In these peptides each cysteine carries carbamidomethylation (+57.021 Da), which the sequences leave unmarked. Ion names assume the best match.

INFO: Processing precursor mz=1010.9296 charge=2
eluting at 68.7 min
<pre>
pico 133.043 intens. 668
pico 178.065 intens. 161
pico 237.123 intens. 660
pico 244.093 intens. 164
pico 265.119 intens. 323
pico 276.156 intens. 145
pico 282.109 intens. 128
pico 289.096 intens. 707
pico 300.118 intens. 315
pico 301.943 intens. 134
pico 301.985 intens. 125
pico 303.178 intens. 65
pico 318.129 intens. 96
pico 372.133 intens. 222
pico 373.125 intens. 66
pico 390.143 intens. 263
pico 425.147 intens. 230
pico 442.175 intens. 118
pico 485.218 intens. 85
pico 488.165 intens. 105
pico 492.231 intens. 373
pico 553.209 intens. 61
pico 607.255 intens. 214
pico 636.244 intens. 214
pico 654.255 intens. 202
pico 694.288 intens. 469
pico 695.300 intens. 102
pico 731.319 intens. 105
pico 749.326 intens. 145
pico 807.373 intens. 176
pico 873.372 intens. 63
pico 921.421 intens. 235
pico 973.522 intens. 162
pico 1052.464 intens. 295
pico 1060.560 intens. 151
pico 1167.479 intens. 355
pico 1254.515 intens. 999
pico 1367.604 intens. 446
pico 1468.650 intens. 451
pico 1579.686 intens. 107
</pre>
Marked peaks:
| m/z | ion |
|---|---|
| 133.043 | imm. C(cam) |
| 237.123 | a2+ |
| 265.119 | b2+ |
| 276.156 | y2+ |
| 289.096 | int(CQ) |
| 372.133 | int(CQT-H2O) |
| 390.143 | int(CQT) |
| 425.147 | b3+ |
| 492.231 | y4+ |
| 553.209 | b4+ |
| 607.255 | y5+ |
| 636.244 | b5-H2O+ |
| 654.255 | b5+ |
| 694.288 | y6+ |
| 749.326 | b6-H2O+ |
| 807.373 | y7+ |
| 921.421 | y8+ |
| 1052.464 | y9+ |
| 1167.479 | y10+ |
| 1254.515 | y11+ |
| 1367.604 | y12+ |
| 1468.650 | y13+ |
| 1579.686 | y14-NH3+ |
Match: TYCQTLSDMNLSDSEEK (prob. 99%)
Modified residues: only the fixed ones; Monoisotopic mass: 2019.8401 Da; Precursor error: +2.2 ppm; Share of listed intensity explained: 79%; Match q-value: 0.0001

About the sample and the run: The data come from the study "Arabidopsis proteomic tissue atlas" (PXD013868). The sample originates from Arabidopsis thaliana. Sample details: strain: Columbia-0; genotype: wild type. Peptides were generated by digestion with trypsin. The measurements used Q Exactive HF as the mass spectrometer and HCD for fragmentation.